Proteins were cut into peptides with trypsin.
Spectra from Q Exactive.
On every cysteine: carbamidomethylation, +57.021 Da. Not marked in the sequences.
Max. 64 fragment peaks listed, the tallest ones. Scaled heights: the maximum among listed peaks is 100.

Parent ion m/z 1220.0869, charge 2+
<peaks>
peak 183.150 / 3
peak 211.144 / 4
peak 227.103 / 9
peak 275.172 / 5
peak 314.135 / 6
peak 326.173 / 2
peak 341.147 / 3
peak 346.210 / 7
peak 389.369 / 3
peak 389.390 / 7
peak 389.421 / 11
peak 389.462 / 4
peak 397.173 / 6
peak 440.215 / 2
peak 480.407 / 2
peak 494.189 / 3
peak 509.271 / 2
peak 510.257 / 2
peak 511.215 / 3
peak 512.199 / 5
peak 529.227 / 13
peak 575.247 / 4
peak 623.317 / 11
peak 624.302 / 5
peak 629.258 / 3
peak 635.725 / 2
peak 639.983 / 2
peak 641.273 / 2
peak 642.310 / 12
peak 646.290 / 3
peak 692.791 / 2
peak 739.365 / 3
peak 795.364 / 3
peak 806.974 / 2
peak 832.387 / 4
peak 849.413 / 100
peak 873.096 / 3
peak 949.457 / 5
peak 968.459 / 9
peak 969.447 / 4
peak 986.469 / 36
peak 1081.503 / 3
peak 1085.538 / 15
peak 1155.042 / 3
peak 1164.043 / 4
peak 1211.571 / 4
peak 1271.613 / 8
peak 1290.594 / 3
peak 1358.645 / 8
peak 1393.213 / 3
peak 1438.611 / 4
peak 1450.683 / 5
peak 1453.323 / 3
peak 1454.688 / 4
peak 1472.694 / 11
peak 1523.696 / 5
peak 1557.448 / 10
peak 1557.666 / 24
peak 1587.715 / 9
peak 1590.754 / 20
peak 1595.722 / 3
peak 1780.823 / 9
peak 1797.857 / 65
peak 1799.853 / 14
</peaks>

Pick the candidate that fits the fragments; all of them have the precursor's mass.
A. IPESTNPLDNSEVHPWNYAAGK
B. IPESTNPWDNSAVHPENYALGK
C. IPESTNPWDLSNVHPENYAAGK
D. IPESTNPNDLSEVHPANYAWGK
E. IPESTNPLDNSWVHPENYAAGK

Option E, IPESTNPLDNSWVHPENYAAGK.

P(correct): 99%
Fragment assignments:
a2: 183.15
b2: 211.14
PE internal: 227.10
y3: 275.17
PES internal: 314.14
PLD internal: 326.17
PEN internal: 341.15
y4: 346.21
NPLD internal: 440.22
y5: 509.27
b5-H2O: 510.26
PESTN internal: 529.23
PENYA internal: 575.25
y6: 623.32
b6-H2O: 624.30
b6: 642.31
b7: 739.37
y8-NH3: 832.39
y8: 849.41
b9-H2O: 949.46
y9-H2O: 968.46
y9-NH3: 969.45
y9: 986.47
b10: 1081.50
y10: 1085.54
y21-NH3 2+: 1155.04
precursor-NH3 2+: 1211.57
y11: 1271.61
y12: 1358.65
y13-H2O: 1454.69
y13: 1472.69
y14: 1587.72
b14: 1590.75
y16-NH3: 1780.82
y16: 1797.86